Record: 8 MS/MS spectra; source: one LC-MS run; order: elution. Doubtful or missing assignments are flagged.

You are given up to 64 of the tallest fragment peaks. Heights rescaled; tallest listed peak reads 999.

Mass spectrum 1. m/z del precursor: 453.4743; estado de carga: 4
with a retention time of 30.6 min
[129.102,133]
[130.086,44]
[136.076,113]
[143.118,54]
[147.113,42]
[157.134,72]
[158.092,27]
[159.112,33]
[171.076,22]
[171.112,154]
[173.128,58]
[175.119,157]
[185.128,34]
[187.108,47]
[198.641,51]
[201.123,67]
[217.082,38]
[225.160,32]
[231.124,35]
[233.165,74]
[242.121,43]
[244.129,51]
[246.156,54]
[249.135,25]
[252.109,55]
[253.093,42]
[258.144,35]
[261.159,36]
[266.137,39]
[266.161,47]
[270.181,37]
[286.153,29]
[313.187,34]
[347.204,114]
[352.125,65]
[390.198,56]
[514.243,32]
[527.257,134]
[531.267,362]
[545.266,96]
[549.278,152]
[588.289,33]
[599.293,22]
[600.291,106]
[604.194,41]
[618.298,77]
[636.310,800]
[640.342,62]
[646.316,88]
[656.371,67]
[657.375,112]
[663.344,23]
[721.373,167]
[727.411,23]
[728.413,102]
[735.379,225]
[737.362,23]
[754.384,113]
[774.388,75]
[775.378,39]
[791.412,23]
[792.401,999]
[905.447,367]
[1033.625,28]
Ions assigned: [(527.257, "y4"), (129.102, "y1-H2O"), (754.384, "y6"), (640.342, "y5"), (390.198, "y3"), (266.161, "b2"), (130.086, "y1-NH3"), (147.113, "y1"), (258.144, "y2-H2O"), (249.135, "b2-NH3"), (737.362, "y6-NH3"), (599.293, "b5")]
Top hit: KHDAFETDLNIHNEK
P(correct): 90%
PTMs: none; Chemical formula: C78H119N23O27; Source protein: Spectrin alpha chain (A0A5K4F8H0); Measured neutral mass: 1809.868 Da

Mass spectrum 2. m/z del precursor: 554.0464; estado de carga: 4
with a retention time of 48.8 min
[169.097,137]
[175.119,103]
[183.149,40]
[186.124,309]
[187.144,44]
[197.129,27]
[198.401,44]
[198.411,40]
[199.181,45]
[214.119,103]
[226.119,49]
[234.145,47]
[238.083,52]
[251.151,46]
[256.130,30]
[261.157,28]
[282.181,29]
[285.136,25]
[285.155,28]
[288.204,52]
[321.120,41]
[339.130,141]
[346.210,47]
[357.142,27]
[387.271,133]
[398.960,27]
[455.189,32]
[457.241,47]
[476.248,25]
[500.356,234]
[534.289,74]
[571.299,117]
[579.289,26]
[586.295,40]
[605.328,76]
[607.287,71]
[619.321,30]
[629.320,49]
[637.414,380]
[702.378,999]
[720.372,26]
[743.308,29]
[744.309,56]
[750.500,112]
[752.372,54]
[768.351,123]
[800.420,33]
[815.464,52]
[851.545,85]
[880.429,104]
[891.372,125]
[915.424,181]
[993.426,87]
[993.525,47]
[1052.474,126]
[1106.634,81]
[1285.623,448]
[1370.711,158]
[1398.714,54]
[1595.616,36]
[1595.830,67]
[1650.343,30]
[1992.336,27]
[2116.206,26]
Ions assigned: [(702.378, "y8"), (1285.623, "b11"), (1370.711, "a12"), (571.299, "b4"), (605.328, "y7"), (534.289, "y6"), (1398.714, "b12"), (815.464, "y9"), (346.210, "y4"), (586.295, "b10²⁺"), (256.130, "int(PAS)"), (282.181, "int(IPA)")]
Top hit: LWRDGRGAMQNIIPASTGAAK
P(correct): 90%
PTMs: none; Chemical formula: C95H157N31O28S; Measured neutral mass: 2212.156 Da
Probable co-eluting peptide: NVAPILHFYESQNK (3+), giving b2 214.119, y2 261.157, b3 285.155, y4 476.248, y6 768.351, y7 915.424

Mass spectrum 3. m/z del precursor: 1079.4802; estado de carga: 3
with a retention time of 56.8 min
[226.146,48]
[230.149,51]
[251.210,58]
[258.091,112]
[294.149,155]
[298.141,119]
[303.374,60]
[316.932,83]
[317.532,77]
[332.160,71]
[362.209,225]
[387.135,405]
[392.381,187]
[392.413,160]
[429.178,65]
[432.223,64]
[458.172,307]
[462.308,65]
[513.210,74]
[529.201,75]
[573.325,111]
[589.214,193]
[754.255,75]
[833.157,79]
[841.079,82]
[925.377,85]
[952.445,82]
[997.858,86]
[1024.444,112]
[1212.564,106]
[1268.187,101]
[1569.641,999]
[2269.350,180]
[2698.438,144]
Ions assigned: [(387.135, "b3"), (458.172, "b4"), (589.214, "b5"), (294.149, "y2"), (298.141, "int(PEA)"), (258.091, "b2"), (1212.564, "y10"), (332.160, "int(PSF)"), (429.178, "int(PEAM)"), (230.149, "y2-CH4SO")]
Top hit: C(cam)PEAMLQPSFLGM(ox)EC(cam)SGIHETTYSSIM(ox)K
P(correct): 60%
Lower-ranked matches: something unlisted [40%]
Measured neutral mass: 3235.419 Da

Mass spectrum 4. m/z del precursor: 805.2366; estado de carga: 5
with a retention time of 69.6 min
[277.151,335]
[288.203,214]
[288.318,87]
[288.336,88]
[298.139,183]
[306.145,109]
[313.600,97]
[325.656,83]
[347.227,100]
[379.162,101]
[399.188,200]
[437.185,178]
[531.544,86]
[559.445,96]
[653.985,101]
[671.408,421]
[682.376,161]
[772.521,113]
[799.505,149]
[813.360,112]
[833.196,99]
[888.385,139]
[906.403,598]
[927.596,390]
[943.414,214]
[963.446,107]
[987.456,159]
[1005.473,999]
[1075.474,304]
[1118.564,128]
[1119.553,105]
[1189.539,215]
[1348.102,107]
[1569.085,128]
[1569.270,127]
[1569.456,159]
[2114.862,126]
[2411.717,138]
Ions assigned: [(1005.473, "b9"), (906.403, "b8"), (671.408, "y6"), (927.596, "y8"), (277.151, "b2"), (399.188, "int(PAET)"), (298.139, "int(PAE)"), (437.185, "b3"), (987.456, "b9-H2O"), (799.505, "y7"), (888.385, "b8-H2O"), (1118.564, "b10"), (379.162, "int(SYQ)"), (347.227, "y3")]
Top hit: IYC(cam)PAETAVLLASYQYLIRNEANGPSTVKKPLNISK
P(correct): 90%
PTMs: carbamidomethylation on C3; Chemical formula: C181H293N47O54S; Source protein: Putative merlin/moesin/ezrin/radixin (G4VND1); Measured neutral mass: 4021.147 Da

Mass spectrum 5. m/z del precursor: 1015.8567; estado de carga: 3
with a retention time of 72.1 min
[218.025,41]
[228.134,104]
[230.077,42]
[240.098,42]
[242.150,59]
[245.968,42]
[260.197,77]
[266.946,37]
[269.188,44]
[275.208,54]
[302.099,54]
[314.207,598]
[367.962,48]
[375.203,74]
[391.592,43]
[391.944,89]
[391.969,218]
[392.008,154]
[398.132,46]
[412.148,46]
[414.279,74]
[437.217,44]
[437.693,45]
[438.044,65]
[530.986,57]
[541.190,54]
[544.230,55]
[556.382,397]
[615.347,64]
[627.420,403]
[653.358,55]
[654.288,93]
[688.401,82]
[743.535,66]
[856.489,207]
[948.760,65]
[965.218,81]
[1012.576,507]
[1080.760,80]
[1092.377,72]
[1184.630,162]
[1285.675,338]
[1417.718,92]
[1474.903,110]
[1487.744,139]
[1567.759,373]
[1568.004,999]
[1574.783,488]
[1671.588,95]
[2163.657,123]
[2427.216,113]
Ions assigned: [(314.207, "b3"), (1012.576, "y10"), (1574.783, "y16"), (627.420, "y6"), (556.382, "y5"), (1285.675, "y13"), (856.489, "y8"), (1184.630, "y12"), (1487.744, "y15"), (228.134, "int(VQ)"), (688.401, "b6"), (375.203, "int(VQF)"), (242.150, "int(LQ)"), (302.099, "int(DGE)"), (275.208, "y2"), (230.077, "int(ND)")]
Top hit: SLIVQFLQQDGEISAMTGDGVNDAPALKK
P(correct): 90%
PTMs: none; Chemical formula: C132H217N35O45S; Source protein: Calcium-transporting ATPase (SMA1, Q27779); Measured neutral mass: 3044.548 Da

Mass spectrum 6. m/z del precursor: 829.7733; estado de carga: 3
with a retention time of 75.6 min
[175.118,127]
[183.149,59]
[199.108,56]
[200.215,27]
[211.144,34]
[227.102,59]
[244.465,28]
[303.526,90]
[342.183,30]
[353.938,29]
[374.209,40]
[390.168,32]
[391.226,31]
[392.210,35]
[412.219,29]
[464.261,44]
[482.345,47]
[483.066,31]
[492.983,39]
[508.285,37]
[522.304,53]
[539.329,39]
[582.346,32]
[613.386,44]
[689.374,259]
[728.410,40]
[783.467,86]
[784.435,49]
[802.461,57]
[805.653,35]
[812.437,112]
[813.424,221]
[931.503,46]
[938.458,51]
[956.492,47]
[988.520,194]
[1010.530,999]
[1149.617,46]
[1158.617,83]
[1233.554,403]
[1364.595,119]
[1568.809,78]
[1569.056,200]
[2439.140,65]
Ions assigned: [(689.374, "y6"), (988.520, "y9"), (175.118, "y1"), (1158.617, "y11"), (802.461, "y7"), (956.492, "b8"), (931.503, "y8"), (1149.617, "b10-NH3"), (464.261, "y4"), (374.209, "int(PYL)")]
Top hit: FGKSPYLYPLYGLGELPQAFAR
P(correct): 90%
PTMs: none; Chemical formula: C121H175N27O30; Source protein: Rab GDP dissociation inhibitor (G4VC26); Measured neutral mass: 2486.298 Da
Probable co-eluting peptide: RVLIMDTC(cam)EDMIPEYLSFVR (3+), giving b4 482.345, y4 508.285, b5 613.386, b6 728.410, y6 784.435, y8 1010.530, b10 1233.554, b11 1364.595

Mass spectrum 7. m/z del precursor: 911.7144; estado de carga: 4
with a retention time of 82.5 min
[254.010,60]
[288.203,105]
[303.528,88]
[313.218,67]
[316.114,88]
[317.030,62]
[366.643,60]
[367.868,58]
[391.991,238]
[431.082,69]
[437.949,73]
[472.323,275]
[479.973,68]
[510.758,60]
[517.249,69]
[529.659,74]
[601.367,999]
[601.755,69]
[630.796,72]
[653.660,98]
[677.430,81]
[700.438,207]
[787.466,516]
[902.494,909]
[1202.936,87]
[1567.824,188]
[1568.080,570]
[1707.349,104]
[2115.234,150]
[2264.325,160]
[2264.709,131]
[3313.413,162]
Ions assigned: [(601.367, "y5"), (902.494, "y8"), (787.466, "y7"), (472.323, "y4"), (700.438, "y6"), (288.203, "y2"), (316.114, "b3")]
Top hit: DAEQSESWIGKQEALLEIKDVGDSLDSVEALIR
P(correct): 60%
Lower-ranked matches: something unlisted [40%]
Measured neutral mass: 3642.828 Da

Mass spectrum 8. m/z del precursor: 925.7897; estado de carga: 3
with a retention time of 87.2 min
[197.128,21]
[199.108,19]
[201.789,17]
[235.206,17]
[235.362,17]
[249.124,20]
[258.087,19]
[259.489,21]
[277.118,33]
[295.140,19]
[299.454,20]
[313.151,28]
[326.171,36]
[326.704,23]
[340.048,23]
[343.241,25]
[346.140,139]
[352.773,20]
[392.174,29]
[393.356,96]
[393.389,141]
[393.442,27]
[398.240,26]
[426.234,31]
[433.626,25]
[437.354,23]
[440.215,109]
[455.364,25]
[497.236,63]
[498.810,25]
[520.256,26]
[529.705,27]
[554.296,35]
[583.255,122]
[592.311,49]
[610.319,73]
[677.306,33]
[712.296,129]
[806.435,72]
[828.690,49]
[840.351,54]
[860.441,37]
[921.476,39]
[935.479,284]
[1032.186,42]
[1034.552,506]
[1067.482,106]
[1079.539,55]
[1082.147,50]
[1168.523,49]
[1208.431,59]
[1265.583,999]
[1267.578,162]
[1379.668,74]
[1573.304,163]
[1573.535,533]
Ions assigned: [(1265.583, "y10"), (1034.552, "b11"), (935.479, "b10"), (712.296, "y5"), (583.255, "y4"), (440.215, "int(PGGLD)"), (1067.482, "y8"), (610.319, "b7"), (806.435, "b9"), (840.351, "y6"), (1168.523, "y9"), (592.311, "b7-H2O"), (326.171, "int(LDP)"), (554.296, "int(PTNLQ)"), (277.118, "int(FE)"), (426.234, "int(LPTN)"), (313.151, "int(PTN)"), (197.128, "int(PV)"), (249.124, "int(FE-CO)"), (199.108, "int(PT)"), (295.140, "int(PTN-H2O)")]
Top hit: LGPGGLDPVEVFESLPTNLQEC(cam)FEK
P(correct): 90%
PTMs: carbamidomethylation on C22; Chemical formula: C124H191N29O41S; Source protein: Hsp90 chaperone protein kinase-targeting subunit (G4LZY4); Measured neutral mass: 2774.347 Da

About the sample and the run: Species of origin: Schistosoma mansoni. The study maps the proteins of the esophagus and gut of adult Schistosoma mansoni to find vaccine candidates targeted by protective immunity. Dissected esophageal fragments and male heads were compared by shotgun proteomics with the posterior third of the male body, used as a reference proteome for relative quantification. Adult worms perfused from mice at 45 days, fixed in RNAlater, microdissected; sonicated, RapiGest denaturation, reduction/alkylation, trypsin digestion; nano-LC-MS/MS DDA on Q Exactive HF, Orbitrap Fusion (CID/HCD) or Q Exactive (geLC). Experimental condition: material: esophageal fragment; time: adult, 45 days after mouse infection. The protein sample was treated with trypsin for digestion.